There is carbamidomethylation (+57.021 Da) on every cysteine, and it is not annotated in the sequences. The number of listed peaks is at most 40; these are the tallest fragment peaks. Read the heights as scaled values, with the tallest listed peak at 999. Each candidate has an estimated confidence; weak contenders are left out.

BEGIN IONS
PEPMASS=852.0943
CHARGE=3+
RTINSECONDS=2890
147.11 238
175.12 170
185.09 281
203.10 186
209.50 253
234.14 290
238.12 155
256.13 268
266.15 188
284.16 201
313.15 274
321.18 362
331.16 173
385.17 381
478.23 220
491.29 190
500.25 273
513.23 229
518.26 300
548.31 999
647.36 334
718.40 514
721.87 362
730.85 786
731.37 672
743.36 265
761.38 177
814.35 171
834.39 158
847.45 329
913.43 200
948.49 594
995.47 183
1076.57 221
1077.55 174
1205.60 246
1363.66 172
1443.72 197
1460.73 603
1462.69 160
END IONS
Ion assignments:
- y6, 548.31
- y15 2+, 730.85
- y15, 1460.73
- y10, 948.49
- y8, 718.40
- y15-H2O 2+, 721.87
- y3, 321.18
- y7, 647.36
- y9, 847.45
- int. PSVYA, 518.26
- y2, 234.14
- b2-H2O, 185.09
- b3-H2O, 313.15
- int. PGT, 256.13
- y12, 1205.60
- y1, 147.11
- int. PGTEQ, 513.23
- y11, 1076.57
- b4, 478.23
- int. PSV, 284.16
- y15-NH3, 1443.72
- y5, 491.29
- b2, 203.10
- b9, 995.47
- b7, 761.38
- b3, 331.16
- y14, 1363.66
- int. PGT-H2O, 238.12
Best hit: TTQFPSVYAVPGTEQTEAVGGLSSK
Est. probability: 99%
Molecular formula: C112H176N28O40
Theoretical neutral mass: 2553.2599 Da
Share of listed intensity explained: 75%
Backbone bonds with an ion: 18 of 24
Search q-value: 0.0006
Protein's organism: Homo sapiens
Measured neutral mass: 2553.261 Da
Stretches of unproven order: P5-V7, Y8-A9, G12-T13, G21-L22

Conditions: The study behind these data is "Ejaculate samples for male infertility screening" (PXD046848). The sample was taken from Homo sapiens. The study compares the proteome of whole ejaculate with the proteomes of seminal plasma and spermatozoa separated from the same ejaculate. The aim is to judge whether ejaculate can serve as a simple specimen for protein markers of male fertility. Semen came from three healthy normozoospermic fertile donors; each fraction was measured by label-free shotgun proteomics with technical replicate injections. Sample conditions: material: spermatozoa; clinical group: healthy normozoospermic fertile. Proteolysis was carried out with trypsin. The mass spectrometer used for acquisition was Q Exactive HF.